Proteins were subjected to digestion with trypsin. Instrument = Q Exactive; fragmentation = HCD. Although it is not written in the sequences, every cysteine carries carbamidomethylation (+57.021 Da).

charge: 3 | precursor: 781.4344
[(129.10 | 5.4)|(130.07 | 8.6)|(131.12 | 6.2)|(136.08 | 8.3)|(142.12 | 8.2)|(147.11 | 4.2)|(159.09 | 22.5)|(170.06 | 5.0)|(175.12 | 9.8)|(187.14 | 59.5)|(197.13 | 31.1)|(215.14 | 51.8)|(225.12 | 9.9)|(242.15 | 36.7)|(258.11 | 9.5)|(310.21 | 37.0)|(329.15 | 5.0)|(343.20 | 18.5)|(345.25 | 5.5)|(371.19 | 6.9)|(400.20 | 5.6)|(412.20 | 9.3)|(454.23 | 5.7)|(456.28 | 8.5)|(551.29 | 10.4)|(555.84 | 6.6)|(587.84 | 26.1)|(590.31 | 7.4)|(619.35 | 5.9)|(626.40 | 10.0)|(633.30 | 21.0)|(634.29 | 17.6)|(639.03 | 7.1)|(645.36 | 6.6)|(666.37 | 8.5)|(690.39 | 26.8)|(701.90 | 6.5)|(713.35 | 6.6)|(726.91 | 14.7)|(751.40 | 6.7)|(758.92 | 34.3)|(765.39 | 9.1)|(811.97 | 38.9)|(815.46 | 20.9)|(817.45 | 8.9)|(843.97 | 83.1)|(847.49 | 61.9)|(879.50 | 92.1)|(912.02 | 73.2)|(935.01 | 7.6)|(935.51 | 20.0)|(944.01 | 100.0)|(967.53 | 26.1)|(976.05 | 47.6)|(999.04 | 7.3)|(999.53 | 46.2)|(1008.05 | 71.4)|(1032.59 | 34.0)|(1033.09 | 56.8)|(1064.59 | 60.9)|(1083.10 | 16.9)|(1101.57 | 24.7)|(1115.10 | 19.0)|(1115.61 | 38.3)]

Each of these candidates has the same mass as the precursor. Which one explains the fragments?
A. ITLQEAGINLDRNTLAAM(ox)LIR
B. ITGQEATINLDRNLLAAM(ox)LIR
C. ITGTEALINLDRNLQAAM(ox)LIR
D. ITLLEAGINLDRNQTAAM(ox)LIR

Which one? A, ITLQEAGINLDRNTLAAM(ox)LIR.

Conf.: 0.99
Labelled peaks:
175.12 → y1
187.14 → a2
197.13 → b2-18
215.14 → b2
242.15 → internal-LQ
258.11 → internal-QE
310.21 → b3-18
329.15 → internal-QEA
343.20 → internal-TLQ
456.28 → b4
555.84 → y10-64^2
587.84 → y10^2
619.35 → y5
626.40 → y6-64
645.36 → y11^2
690.39 → y6
701.90 → y12^2
758.92 → y13^2
811.97 → y15-64^2
815.46 → y14^2
843.97 → y15^2
847.49 → y16-64^2
879.50 → y16^2
912.02 → y17-64^2
935.01 → y17-18^2
935.51 → y17-17^2
944.01 → y17^2
999.04 → y18-18^2
999.53 → y18-17^2
1008.05 → y18^2
1032.59 → y19-64^2
1033.09 → y19-64^2 M+1
1064.59 → y19^2
1115.10 → y20^2
1115.61 → y20^2 M+1